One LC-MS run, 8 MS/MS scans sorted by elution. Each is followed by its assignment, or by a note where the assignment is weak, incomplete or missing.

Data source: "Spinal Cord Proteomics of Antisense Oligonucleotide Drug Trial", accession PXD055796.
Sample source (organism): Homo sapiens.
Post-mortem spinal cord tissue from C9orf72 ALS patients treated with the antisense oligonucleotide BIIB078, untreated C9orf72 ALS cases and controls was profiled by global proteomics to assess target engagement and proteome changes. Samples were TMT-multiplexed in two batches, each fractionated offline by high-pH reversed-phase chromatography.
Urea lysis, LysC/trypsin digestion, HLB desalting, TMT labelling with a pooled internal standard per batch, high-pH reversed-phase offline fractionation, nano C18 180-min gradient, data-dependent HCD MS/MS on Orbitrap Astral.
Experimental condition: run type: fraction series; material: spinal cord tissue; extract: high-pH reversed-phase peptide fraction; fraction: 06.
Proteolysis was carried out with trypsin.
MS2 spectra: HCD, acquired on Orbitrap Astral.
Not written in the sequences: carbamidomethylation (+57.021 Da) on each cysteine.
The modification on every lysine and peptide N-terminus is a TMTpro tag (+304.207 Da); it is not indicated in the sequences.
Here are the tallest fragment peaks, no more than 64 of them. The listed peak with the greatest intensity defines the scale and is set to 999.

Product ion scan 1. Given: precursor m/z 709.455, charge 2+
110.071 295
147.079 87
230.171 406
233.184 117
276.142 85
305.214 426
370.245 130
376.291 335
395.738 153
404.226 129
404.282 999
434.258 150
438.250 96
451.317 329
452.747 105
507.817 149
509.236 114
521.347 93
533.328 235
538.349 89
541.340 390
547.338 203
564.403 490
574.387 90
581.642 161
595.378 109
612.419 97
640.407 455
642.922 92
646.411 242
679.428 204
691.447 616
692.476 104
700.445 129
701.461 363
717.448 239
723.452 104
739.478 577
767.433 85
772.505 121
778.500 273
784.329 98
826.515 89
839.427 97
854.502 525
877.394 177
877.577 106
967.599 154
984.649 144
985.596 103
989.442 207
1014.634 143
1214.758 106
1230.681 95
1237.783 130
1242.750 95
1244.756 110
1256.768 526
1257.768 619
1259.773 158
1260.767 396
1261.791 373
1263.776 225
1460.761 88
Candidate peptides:
1. VHVVDLK (probable, 85%)
2. another sequence or form (unlikely, 15%)
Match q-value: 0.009
Annotated peaks:
110.071: imm H
305.214: tag ion
370.245: b4^2+
376.291: a1
404.282: b1
451.317: y1
507.817: y6^2+
541.340: b2
564.403: y2
612.419: a3
640.407: b3
679.428: y3
700.445: precursor-H2O^2+
739.478: b4
778.500: y4
826.515: a5
854.502: b5
877.577: y5
967.599: b6
1014.634: y6

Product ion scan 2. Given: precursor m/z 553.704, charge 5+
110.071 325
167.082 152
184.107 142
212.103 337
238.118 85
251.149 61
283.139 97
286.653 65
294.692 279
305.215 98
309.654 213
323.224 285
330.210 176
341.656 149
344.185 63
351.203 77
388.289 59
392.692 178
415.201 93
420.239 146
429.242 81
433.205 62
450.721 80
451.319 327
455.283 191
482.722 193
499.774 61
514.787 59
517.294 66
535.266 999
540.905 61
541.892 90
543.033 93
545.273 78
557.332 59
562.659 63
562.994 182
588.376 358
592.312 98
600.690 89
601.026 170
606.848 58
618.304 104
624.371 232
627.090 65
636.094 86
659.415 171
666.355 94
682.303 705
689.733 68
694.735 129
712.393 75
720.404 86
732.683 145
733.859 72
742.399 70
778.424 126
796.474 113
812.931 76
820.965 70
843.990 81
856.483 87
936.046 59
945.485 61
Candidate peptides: unidentified

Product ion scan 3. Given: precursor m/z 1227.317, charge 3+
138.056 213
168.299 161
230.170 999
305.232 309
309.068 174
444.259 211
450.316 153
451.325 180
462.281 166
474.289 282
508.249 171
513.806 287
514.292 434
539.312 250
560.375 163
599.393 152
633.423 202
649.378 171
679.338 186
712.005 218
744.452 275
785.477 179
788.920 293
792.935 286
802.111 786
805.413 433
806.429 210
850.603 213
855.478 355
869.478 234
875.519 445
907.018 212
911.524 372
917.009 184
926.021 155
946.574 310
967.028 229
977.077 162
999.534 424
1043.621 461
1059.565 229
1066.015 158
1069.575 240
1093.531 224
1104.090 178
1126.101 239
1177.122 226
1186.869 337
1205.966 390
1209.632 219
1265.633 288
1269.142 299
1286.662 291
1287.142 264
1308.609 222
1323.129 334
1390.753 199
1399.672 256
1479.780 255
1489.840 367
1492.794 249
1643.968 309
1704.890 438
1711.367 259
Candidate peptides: unidentified

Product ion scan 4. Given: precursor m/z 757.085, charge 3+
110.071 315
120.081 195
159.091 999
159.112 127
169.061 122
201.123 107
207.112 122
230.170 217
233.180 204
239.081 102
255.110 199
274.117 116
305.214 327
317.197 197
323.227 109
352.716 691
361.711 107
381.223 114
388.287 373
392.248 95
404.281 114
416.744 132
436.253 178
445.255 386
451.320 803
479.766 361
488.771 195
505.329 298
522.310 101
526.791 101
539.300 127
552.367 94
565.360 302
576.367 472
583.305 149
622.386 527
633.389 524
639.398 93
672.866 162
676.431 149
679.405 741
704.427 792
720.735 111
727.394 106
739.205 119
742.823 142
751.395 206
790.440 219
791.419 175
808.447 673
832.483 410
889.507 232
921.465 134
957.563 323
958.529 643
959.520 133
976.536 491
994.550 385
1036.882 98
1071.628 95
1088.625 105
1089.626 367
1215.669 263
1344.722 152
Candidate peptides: unassigned

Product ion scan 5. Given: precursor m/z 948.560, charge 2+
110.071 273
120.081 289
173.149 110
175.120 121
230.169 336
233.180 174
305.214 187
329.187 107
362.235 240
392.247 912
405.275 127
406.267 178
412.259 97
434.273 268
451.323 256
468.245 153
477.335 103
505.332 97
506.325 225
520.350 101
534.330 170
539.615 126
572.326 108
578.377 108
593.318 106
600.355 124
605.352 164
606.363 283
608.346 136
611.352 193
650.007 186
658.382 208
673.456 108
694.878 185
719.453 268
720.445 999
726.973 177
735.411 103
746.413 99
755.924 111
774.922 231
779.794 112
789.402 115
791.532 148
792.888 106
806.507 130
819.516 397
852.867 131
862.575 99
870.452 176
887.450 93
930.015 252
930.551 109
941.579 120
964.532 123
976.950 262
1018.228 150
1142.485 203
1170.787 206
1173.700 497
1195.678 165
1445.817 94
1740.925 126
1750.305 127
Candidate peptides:
1. SIPVTQELICK (likely, 65%)
2. another sequence or form (unlikely, 35%)
Annotated peaks:
305.214: tag ion
392.247: b1
451.323: y1
477.335: a2
505.332: b2
611.352: y2
819.516: y4-H2O
930.551: b6
1195.678: y7
1445.817: b10

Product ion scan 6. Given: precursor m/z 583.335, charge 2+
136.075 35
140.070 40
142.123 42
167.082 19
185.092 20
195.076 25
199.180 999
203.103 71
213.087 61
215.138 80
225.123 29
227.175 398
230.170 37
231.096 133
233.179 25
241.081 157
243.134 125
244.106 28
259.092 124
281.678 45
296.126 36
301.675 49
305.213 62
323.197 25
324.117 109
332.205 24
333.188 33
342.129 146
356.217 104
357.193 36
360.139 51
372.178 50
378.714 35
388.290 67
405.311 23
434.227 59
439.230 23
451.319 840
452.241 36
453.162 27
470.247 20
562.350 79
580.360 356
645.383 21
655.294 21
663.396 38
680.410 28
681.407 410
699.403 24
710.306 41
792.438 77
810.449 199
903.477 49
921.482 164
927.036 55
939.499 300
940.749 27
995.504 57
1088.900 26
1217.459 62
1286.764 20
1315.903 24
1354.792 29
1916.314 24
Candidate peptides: none found

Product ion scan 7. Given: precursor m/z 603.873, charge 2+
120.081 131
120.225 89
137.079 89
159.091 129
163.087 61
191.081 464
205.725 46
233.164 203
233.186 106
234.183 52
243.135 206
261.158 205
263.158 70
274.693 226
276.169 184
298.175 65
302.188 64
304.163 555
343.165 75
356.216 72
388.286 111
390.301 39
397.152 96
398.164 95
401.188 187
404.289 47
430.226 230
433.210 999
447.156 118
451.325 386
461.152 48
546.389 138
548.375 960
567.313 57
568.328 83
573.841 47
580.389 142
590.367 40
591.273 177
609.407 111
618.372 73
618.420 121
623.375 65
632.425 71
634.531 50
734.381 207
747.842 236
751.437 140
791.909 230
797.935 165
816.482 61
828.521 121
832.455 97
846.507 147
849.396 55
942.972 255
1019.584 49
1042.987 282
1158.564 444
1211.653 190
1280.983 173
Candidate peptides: unknown

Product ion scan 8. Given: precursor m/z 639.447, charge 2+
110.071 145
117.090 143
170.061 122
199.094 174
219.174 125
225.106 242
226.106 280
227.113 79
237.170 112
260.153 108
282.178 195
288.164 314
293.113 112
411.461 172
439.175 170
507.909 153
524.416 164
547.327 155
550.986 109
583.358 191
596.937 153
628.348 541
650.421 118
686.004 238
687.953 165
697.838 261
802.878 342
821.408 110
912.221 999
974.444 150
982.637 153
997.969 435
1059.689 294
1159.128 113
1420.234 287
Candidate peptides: unknown